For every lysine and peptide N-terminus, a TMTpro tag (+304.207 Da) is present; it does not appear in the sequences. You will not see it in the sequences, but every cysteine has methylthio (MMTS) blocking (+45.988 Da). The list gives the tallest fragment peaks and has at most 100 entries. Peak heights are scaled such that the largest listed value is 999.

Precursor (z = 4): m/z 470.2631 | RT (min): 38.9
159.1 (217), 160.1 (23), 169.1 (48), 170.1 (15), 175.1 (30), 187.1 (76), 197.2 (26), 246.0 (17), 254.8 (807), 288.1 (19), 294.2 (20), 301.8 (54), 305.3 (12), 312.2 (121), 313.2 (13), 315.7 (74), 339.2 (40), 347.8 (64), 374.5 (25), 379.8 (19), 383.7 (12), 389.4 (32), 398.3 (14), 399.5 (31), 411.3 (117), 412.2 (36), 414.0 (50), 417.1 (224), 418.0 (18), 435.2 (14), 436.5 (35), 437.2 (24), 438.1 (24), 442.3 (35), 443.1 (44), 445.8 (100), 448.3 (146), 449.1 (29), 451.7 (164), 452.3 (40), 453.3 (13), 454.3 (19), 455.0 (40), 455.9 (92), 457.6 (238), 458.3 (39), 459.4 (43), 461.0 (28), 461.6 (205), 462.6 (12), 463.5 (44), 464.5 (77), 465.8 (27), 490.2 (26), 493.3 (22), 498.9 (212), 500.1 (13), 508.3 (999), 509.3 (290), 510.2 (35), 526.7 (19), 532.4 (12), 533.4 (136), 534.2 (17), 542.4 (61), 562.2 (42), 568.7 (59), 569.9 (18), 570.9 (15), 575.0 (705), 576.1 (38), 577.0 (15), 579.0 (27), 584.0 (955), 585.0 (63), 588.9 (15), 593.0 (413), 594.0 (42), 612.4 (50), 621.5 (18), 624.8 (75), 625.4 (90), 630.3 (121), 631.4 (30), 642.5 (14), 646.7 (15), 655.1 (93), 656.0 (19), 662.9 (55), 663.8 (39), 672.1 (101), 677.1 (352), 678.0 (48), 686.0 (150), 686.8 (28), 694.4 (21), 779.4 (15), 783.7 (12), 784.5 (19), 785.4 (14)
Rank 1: TSHPVVASTWPVHR
ID confidence: 99%
Monoisotopic mass: 1877.0233 Da; Mass error: +0.0 ppm; Intensity explained: 56%; Bonds covered: 8 of 13; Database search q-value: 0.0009; Source protein: Ubiquitin carboxyl-terminal hydrolase 36 (USP36, Q9P275); Residues: 724-737
Assignments:
mz,ion
175.1,y1 +R
312.2,y2 +H
411.3,y3 +V
508.3,y4 +P
254.8,y4 2+
694.4,y5 +W
417.1,y11 3+
493.3,b2 +TS
630.3,b3 +H
498.9,b7 2+
593.0,b9 2+ +ST
686.0,b10 2+ +W
612.4,b3-H2O
533.4,b8-H2O 2+
584.0,b9-H2O 2+
677.1,b10-H2O 2+
159.1,Imm-W
412.2,y3 isotope
509.3,y4 isotope
631.4,b3 isotope

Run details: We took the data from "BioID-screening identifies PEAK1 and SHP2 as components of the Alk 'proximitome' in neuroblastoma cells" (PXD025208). The sample was obtained from Homo sapiens. Recorded for this sample: strain: neuroblastoma cell line expressing inducible ALK-BirA*; material: cells; extract: streptavidin pull-down of biotinylated proteins. Digest: trypsin. Spectra were recorded on Orbitrap Fusion Lumos using CID fragmentation. Fragment masses are of low resolution, good to about 0.5 m/z.